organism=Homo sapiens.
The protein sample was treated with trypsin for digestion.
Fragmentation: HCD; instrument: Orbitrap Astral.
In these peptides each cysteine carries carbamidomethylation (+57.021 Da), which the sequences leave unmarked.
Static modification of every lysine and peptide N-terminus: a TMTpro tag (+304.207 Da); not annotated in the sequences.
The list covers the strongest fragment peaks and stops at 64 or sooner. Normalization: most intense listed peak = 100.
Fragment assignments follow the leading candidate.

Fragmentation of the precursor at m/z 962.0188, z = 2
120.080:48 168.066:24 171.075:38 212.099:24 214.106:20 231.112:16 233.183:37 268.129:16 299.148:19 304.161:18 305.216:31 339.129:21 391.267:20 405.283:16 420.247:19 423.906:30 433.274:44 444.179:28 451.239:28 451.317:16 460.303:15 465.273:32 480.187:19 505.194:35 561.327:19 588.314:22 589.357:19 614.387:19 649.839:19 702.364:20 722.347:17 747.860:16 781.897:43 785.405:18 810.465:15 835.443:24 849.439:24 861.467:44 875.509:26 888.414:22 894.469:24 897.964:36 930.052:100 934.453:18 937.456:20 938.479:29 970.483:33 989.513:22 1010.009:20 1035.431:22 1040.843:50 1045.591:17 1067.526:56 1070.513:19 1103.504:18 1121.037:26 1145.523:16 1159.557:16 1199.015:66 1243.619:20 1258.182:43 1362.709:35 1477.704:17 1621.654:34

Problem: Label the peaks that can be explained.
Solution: y1 at 451.32, y2 at 614.39, y8 at 1362.71, b1 at 433.27, b2 at 561.33, b5 at 938.48, b6 at 1067.53, a1 at 405.28, imm F at 120.08

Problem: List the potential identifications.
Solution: QQFTEEEIYK, probability 99%

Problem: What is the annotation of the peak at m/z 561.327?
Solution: m/z 561.327 = b2; the first 2 residues (QQ), charge 1+.

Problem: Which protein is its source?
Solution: RNA polymerase II-associated factor 1 homolog (PAF1, Q8N7H5), residues 161 to 170.

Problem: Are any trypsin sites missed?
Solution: No missed cleavages.

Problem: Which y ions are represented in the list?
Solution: y1, y2 and y8.